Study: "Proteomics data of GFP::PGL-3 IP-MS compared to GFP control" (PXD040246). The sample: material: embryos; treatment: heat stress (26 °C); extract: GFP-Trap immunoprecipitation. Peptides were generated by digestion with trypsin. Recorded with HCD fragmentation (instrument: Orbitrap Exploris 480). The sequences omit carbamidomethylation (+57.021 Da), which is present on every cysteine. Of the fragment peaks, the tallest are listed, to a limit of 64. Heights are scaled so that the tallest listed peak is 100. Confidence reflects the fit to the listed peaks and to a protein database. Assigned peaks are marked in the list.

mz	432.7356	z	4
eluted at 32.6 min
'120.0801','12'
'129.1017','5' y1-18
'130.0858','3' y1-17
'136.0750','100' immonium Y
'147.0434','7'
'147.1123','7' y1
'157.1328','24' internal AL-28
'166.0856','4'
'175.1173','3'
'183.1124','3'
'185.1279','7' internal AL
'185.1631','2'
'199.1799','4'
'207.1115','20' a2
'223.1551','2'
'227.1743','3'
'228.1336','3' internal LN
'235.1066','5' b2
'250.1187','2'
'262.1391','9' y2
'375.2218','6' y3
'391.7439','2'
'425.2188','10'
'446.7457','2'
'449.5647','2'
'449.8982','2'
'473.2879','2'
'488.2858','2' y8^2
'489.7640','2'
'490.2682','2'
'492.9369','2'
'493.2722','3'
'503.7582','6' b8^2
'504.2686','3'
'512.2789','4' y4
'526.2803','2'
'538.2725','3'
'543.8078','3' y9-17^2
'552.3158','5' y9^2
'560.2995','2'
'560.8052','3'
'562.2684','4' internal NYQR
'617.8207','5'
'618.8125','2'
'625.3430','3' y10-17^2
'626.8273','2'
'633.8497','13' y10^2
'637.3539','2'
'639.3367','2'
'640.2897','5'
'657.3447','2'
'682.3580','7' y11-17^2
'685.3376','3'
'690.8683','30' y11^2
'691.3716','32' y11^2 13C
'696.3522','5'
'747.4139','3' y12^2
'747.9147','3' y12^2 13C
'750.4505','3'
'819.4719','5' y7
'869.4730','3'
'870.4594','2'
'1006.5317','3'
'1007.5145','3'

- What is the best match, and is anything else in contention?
  YALNYQRPPLHIDK (0.99)